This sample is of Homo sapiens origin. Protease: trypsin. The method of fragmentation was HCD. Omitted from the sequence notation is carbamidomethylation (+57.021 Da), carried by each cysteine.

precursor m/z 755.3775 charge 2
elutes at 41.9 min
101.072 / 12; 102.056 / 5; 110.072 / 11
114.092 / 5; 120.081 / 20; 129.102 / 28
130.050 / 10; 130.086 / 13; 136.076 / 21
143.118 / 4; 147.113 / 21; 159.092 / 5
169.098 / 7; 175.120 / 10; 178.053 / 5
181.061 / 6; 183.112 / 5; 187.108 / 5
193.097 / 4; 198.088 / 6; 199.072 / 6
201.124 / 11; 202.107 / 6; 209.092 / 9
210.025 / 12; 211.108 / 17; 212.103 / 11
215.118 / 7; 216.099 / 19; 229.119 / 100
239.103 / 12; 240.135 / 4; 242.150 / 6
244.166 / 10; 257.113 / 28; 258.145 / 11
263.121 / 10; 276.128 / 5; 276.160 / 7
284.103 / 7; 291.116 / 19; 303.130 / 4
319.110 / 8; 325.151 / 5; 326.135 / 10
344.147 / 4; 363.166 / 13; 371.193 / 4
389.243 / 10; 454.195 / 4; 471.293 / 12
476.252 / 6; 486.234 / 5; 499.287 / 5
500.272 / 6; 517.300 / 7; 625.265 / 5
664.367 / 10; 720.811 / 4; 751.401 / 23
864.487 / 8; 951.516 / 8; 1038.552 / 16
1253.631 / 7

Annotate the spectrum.
147.113 y1 +K
276.160 y2 +E
389.243 y3 +I
517.300 y4 +Q
664.367 y5 +F
751.401 y6 +S
864.487 y7 +I
951.516 y8 +S
1038.552 y9 +S
1253.631 y11 +SQ
257.113 b2 +(+42.01)-DV
344.147 b3 +S
129.102 y1-H2O
130.086 y1-NH3
258.145 y2-H2O
499.287 y4-H2O
500.272 y4-NH3
239.103 b2-H2O
326.135 b3-H2O
454.195 b4-H2O
130.050 a1
229.119 a2
169.098 int. VS-H2O
183.112 int. SI-H2O
187.108 int. VS
198.088 int. SQ-H2O
201.124 int. SI
216.099 int. SQ
242.150 int. QI
303.130 int. SQS
363.166 int. SFQ
371.193 int. QIE
476.252 int. ISFQ
101.072 immonium Q
102.056 immonium E
120.081 immonium F

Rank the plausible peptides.
1) (+42.01)-DVSQSSISFQIEK (99%)

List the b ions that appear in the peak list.
b2 and b3.